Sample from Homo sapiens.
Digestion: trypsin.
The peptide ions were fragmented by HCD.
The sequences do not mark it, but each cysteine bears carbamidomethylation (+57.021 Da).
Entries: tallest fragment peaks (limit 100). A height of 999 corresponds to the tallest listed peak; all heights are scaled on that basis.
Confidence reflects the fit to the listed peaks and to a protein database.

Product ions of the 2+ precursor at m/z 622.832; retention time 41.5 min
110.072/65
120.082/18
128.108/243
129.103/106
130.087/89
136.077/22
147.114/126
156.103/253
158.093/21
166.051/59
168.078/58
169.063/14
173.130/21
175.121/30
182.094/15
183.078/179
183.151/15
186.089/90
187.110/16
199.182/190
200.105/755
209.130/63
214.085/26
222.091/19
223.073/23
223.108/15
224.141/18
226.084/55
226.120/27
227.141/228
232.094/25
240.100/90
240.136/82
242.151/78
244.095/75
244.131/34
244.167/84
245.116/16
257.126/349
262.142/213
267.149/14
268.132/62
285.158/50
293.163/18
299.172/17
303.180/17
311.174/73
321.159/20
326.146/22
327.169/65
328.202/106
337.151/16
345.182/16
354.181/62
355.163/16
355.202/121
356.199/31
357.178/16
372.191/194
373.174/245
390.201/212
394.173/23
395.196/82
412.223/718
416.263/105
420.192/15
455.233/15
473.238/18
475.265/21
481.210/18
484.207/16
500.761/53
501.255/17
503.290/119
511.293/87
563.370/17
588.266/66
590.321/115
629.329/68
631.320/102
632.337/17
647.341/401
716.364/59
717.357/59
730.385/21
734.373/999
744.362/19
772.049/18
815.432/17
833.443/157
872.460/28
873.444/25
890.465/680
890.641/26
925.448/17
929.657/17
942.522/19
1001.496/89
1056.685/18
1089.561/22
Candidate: [Acetyl]-IAQGVSGSIQDK
How sure: confident
Next best: none found
Explained intensity: 76%
Species: Homo sapiens
Neutral mass: 1243.649 Da
Interpreted peaks: a1 at 128.11, y1-18 at 129.10, y1-17 at 130.09, y1 at 147.11, b1 at 156.10, QG-28 internal at 158.09, QG internal at 186.09, VS internal at 187.11, AQ internal at 200.11, b2-18 at 209.13, SGS-18 internal at 214.09, b2 at 227.14, SGS internal at 232.09, IQ internal at 242.15, QD internal at 244.10, y2-18 at 244.13, y2-17 at 245.12, AQG internal at 257.13, y2 at 262.14, QGV internal at 285.16, SGSI internal at 345.18, b3 at 355.20, IQD internal at 357.18, y3-18 at 372.19, y3-17 at 373.17, y3 at 390.20, b4-17 at 395.20, b4 at 412.22, y10-18^2 at 500.76, y10-17^2 at 501.26, y4 at 503.29, b5 at 511.29, y5 at 590.32, y6-18 at 629.33, y6 at 647.34, y7-18 at 716.36, y7 at 734.37, y8-18 at 815.43, y8 at 833.44, y9-18 at 872.46, y9-17 at 873.44, y9 at 890.47, y10-17 at 1001.50, y11 at 1089.56